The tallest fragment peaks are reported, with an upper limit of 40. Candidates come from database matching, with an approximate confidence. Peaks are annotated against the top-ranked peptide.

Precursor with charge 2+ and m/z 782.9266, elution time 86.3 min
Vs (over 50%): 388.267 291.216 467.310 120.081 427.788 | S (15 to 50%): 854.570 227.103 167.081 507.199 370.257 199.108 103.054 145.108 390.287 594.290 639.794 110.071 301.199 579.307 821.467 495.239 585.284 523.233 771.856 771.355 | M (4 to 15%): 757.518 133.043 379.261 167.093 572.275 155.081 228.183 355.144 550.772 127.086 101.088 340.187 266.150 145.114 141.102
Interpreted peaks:
y1 +K[iTRAQ4plex]: 291.216
y2 +V: 390.287
y6: 821.467
b4-H2O: 579.307
Imm-F: 120.081
whole tag: 145.108
Rank 1: [iTRAQ4plex]-FFGTFPGNYVK[iTRAQ4plex]
Reliability: high, 90%
Modified residues: an iTRAQ 4-plex tag on the N-terminus and an iTRAQ 4-plex tag on K11
Calculated mass: 1563.8329 Da
Bonds covered: 3 of 10
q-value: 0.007
Protein: Sorbin and SH3 domain-containing protein 2 (SORBS2, O94875)
Location: 1088-1098
Protein's organism: Homo sapiens
Measured neutral mass: 1563.839 Da

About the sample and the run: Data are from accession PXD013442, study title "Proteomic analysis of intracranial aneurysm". Organism: Homo sapiens. Sample details: material: brain vessel tissue; groups in itraq mix: control and three intracranial aneurysm subgroups (pooled). Peptides were produced with trypsin as the protease. Fragmentation by HCD; spectra measured on LTQ Orbitrap.